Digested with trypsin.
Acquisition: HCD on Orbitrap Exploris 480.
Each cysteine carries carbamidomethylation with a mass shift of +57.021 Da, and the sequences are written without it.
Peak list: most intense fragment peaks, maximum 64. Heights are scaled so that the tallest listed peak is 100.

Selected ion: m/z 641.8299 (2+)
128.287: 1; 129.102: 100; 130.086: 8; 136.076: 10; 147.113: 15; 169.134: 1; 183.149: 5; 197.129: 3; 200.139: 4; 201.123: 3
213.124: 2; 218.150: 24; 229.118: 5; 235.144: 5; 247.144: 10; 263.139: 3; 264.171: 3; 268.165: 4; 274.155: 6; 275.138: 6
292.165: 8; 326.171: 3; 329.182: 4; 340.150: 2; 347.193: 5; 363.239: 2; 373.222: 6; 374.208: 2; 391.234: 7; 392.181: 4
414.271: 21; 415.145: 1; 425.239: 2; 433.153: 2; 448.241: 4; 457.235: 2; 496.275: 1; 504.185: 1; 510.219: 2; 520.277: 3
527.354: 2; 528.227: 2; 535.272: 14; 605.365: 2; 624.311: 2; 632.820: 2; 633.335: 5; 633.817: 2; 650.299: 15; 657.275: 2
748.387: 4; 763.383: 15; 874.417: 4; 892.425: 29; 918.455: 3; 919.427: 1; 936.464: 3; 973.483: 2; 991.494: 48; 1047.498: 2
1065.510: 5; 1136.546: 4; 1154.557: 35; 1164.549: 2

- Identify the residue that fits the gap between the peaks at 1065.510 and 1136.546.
  The observed gap, 71.036, agrees with the residue mass of alanine (A), 71.037.

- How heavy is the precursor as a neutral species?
  1281.645 Da, which is the difference m/z − 1.00728 multiplied by 2.

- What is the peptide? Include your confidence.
  - KYVEIDSTEAK | near certain, 99%

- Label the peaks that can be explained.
  147.113 = y1 | 218.150 = y2 | 347.193 = y3 | 448.241 = y4 | 535.272 = y5 | 650.299 = y6 | 763.383 = y7 | 892.425 = y8 | 991.494 = y9 | 1154.557 = y10 | 292.165 = b2 | 391.234 = b3 | 520.277 = b4 | 748.387 = b6 | 936.464 = b8 | 1065.510 = b9 | 1136.546 = b10 | 129.102 = y1-H2O | 130.086 = y1-NH3 | 200.139 = y2-H2O | 201.123 = y2-NH3 | 329.182 = y3-H2O | 874.417 = y8-H2O | 973.483 = y9-H2O | 274.155 = b2-H2O | 275.138 = b2-NH3 | 373.222 = b3-H2O | 374.208 = b3-NH3 | 918.455 = b8-H2O | 1047.498 = b9-H2O | 264.171 = a2 | 363.239 = a3 | 632.820 = prec-H2O 2+ | 229.118 = VE internal | 235.144 = YV-CO internal | 263.139 = YV internal | 392.181 = YVE internal | 433.153 = DSTE internal | 136.076 = immonium Y

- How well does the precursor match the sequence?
  The calculated m/z equals 641.8299; accordingly, the error equals 0.0 ppm.

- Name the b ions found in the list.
  b2, b3, b4, b6, b8, b9 and b10.